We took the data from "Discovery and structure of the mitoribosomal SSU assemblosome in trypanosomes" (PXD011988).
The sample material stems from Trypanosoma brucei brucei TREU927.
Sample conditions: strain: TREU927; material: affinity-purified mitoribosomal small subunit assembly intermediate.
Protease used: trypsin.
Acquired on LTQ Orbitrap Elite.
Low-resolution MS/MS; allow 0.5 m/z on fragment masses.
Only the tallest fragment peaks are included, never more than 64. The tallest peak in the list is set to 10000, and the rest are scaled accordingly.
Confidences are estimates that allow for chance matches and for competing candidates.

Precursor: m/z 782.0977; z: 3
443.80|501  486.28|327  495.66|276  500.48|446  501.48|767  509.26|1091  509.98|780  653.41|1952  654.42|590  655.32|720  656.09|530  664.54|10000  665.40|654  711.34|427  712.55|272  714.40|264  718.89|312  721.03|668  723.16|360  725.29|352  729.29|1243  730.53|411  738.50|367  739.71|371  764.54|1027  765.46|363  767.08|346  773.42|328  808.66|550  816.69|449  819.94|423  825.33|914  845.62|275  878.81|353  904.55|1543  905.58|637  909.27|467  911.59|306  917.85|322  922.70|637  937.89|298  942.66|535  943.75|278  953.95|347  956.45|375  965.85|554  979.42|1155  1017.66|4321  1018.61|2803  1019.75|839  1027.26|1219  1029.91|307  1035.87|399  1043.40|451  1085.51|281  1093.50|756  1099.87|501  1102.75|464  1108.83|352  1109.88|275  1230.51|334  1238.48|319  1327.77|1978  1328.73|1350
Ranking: {"ATTRYPTLIPEGSDLDLLLQK": 0.90}
Mods: none
Chemical formula: C105H174N26O34
Calculated monoisotopic mass: 2343.2686 Da
Bonds covered: 5 of 20
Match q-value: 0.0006
Protein match: 3-beta hydroxysteroid dehydrogenase/isomerase domain-containing protein (Tb10.05.0070, Q388N6)
Residues: 124-144
Order taken from the database: A1-L8, P10-L15, D16-L17, L19-K21
Annotated peaks: y4 = 501.48 | b9 2+ = 509.26 | y12 2+ = 664.54 | y13 2+ = 721.03 | b7-H2O = 773.42 | b15 2+ = 808.66 | b8 = 904.55 | b8 isotope = 905.58 | b17 2+ = 922.70 | b18 2+ = 979.42 | b9 = 1017.66 | b9 isotope = 1018.61 | y12 = 1327.77 | y12 isotope = 1328.73